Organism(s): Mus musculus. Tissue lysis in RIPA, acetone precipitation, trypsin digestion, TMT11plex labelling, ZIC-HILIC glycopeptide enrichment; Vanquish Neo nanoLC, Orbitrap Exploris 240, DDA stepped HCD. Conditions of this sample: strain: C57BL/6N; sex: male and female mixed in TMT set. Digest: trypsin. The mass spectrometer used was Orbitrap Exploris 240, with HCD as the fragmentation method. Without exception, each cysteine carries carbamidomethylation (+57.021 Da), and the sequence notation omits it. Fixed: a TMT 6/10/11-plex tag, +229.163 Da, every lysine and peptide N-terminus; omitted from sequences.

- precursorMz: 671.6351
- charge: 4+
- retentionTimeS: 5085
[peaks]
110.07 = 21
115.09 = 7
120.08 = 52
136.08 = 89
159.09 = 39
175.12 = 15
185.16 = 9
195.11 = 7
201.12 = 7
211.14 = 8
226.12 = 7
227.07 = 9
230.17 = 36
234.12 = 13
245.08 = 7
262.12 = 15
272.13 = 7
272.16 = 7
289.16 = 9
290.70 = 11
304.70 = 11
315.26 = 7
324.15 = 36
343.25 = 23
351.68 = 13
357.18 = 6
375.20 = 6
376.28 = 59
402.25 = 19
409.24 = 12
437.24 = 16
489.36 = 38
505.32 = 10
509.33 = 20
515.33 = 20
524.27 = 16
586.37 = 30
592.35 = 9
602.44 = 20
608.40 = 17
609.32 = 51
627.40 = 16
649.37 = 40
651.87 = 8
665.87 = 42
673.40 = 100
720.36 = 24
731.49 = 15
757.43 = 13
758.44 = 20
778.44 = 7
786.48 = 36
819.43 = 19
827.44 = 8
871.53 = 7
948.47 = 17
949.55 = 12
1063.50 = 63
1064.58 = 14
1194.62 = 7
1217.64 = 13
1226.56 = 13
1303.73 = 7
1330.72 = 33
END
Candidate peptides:
1. KDDDDLGIPPEIWELLK | very high
Precursor error: +0.9 ppm
Share of listed intensity explained: 32%
Bond coverage: 9 of 16
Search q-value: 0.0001
Neutral mass: 2682.511 Da
Assignments:
* 376.28 = y1
* 489.36 = y2
* 602.44 = y3
* 731.49 = y4
* 409.24 = b3^2+
* 524.27 = b5^2+
* 1217.64 = b7
* 609.32 = b7^2+
* 1330.72 = b8
* 665.87 = b8^2+
* 827.44 = b11^2+
* 324.15 = internal PPE
* 437.24 = internal IPPE
* 159.09 = immonium W
* 230.17 = whole tag